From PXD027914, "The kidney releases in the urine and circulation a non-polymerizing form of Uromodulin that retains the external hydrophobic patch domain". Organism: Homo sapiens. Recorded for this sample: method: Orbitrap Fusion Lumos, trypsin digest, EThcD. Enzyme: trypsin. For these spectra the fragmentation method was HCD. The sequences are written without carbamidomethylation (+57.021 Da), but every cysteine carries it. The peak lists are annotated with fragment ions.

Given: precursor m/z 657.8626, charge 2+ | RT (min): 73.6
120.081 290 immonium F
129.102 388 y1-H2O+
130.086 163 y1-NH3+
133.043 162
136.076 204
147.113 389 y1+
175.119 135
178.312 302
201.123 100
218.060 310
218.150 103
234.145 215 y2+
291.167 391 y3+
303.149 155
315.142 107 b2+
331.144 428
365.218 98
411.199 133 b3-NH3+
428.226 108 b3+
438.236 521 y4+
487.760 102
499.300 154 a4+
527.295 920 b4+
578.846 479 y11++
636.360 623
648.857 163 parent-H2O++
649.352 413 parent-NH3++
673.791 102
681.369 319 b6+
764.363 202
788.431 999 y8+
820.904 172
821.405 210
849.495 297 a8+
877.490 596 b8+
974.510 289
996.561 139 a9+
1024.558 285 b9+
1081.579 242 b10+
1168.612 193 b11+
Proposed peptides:
* (carb)-DRLVPGPVFGSK | 0.75
* something else | 0.25
Precursor neutral mass: 1313.711 Da